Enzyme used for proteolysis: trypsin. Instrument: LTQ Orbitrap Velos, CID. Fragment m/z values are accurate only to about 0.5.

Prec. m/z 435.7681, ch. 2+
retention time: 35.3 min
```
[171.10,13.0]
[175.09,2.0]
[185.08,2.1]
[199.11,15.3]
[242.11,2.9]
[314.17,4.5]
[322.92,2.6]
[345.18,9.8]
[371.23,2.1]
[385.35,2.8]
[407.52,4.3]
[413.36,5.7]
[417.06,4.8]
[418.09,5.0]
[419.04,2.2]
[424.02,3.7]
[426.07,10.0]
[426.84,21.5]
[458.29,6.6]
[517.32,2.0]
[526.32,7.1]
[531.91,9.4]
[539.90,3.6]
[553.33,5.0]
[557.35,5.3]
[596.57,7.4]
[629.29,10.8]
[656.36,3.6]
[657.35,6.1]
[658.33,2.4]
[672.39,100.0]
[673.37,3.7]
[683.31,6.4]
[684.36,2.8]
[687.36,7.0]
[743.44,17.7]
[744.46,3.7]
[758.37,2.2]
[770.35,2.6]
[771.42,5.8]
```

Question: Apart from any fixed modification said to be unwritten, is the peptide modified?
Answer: None.

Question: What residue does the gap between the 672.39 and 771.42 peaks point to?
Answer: They sit 99.03 apart, and that matches valine (V) (residue mass 99.07).

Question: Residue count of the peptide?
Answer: It contains 8 residues.

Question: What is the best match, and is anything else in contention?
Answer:
  VVDVLTPK (0.99)

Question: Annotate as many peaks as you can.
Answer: 171.10 = a2, 199.11 = b2, 314.17 = b3, 345.18 = y3, 413.36 = b4, 426.84 = parent-H2O++, 458.29 = y4, 526.32 = b5, 557.35 = y5, 672.39 = y6, 673.37 = y6 isotope, 771.42 = y7